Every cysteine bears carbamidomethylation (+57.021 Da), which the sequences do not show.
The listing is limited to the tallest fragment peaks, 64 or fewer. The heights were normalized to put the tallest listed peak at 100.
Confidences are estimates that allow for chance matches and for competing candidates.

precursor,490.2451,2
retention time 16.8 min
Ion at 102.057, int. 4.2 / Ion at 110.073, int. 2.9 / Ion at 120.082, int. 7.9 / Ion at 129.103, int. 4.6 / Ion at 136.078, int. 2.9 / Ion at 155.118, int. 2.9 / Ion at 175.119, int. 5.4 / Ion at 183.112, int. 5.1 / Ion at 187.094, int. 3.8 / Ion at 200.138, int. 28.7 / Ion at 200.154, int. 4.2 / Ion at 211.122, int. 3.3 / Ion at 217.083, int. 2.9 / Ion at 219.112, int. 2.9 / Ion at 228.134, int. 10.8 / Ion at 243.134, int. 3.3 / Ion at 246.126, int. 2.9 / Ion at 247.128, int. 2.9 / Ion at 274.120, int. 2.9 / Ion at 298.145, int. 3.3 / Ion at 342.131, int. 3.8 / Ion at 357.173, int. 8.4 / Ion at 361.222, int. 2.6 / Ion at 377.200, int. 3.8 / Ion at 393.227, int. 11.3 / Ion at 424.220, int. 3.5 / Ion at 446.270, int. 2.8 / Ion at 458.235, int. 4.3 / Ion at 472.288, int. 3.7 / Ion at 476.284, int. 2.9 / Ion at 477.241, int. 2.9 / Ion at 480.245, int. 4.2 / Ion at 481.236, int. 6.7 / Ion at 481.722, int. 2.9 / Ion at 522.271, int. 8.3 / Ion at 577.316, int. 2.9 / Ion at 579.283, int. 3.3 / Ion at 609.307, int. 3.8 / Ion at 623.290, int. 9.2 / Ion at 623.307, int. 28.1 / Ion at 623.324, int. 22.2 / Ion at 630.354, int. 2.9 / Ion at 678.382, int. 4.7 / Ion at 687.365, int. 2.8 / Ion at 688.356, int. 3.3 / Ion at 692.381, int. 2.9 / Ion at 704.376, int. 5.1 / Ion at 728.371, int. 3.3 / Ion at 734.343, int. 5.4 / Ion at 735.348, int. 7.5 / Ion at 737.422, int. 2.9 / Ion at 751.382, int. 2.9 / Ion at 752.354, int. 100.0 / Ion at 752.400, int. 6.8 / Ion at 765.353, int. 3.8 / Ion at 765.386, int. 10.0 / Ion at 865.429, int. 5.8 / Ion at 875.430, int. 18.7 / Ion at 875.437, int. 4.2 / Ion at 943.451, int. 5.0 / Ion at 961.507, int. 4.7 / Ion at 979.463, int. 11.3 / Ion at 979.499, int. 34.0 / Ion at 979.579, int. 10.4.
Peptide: NLETEFAR (99%)
Calculated monoisotopic mass: 978.4771 Da
Precursor mass error: -1.4 ppm
Matched intensity: 47%
Cleavages seen: 7 of 7
From protein: Gamma-soluble NSF attachment protein (TcWFU_010307, A0ABR4Q0Y6)
Protein positions: 210-217
Measured neutral mass: 978.476 Da
Peak identities: y6 752.354, a2 200.138, y5 623.307, y3 393.227, b2 228.134, b3 357.173, y4 522.271, F immonium 120.082, p-H2O²⁺ 481.236, y7 865.429, y1 175.119, b6 734.343, y7-H2O²⁺ 424.220, LE internal 243.134, FA internal 219.112

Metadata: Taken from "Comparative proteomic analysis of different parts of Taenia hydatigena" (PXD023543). Origin (species): Taenia hydatigena. Cyst parts ground in liquid nitrogen with protease inhibitors, centrifuged, filtered; SDS-PAGE, gel bands in-gel digested; nanoLC-MS/MS on LTQ Orbitrap Velos, DDA top 8, HCD; Mascot search against Taenia solium database, iBAQ label-free quantification. Protein cleavage by trypsin.